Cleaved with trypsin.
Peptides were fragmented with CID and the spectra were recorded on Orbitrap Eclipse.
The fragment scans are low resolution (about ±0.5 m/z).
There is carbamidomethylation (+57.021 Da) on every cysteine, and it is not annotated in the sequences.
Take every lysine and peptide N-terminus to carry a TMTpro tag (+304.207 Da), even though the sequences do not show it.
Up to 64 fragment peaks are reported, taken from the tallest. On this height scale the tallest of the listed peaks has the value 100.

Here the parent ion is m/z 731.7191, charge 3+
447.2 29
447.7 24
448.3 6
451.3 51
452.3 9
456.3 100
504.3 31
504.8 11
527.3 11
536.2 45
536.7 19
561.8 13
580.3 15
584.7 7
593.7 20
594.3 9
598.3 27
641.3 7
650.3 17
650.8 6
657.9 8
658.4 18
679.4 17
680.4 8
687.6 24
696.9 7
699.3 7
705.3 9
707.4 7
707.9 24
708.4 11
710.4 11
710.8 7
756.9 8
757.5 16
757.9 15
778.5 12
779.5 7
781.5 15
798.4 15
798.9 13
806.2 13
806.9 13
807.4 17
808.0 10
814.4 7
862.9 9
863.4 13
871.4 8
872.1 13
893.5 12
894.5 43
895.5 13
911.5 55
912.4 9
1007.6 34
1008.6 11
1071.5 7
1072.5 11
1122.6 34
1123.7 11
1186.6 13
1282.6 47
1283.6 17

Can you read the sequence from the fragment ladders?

Precursor: m/z 731.7191; charge: 3+; neutral mass: 2192.135 Da.

y ladder, read from the C-terminal end, beginning with water plus a proton (19.018):
y1 451.3: +432.3 = K(+304.21)
y2 598.3: +147.0 = perhaps F, or M(+15.99)
y3 699.3: +101.0 = T
y4 814.4: +115.1 = D
y5 911.5: +97.1 = P
y6 1071.5: +160.0 = C(+57.02)
y7 1186.6: +115.1 = D
Going from the last y ion to the whole peptide (MH+): 1006.5 = a gap of unknown composition

Reading the b ions from the N-terminus, with a proton (1.007) as the start:
b ion 781.5: +780.5 = a gap of unknown composition
b ion 894.5: +113.0 = L/I
b ion 1007.6: +113.1 = L/I
b ion 1122.6: +115.0 = D
b ion 1282.6: +160.0 = C(+57.02)

These steps get as far as [gap 780.5]LLDCPDT[gap 147.0]K, leaving the gaps open. Read L as L or I.

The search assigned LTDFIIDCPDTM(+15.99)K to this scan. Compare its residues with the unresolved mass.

(+304.21)-LTDF accounts for the 780.5 gap (calc. 780.434).
M(+15.99) accounts for the 147.0 gap (calc. 147.035).
Peptide mass: 2192.135 Da (calculated).

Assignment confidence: 99%
Labelled peaks: 451.3 -> y1 | 452.3 -> y1+i | 456.3 -> y5(2+) | 504.3 -> b6(2+) | 536.2 -> y6(2+) | 561.8 -> b7(2+) | 580.3 -> y2-H2O | 584.7 -> y7-H2O(2+) | 593.7 -> y7(2+) | 598.3 -> y2 | 641.3 -> y8-H2O(2+) | 650.3 -> y8(2+) | 699.3 -> y3 | 781.5 -> b4 | 798.4 -> b11(2+) | 814.4 -> y4 | 862.9 -> b12-H2O(2+) | 872.1 -> b12(2+) | 893.5 -> y5-H2O | 894.5 -> b5 | 895.5 -> b5+i | 911.5 -> y5 | 912.4 -> y5+i | 1007.6 -> b6 | 1008.6 -> b6+i | 1071.5 -> y6 | 1122.6 -> b7 | 1123.7 -> b7+i | 1186.6 -> y7 | 1282.6 -> b8 | 1283.6 -> b8+i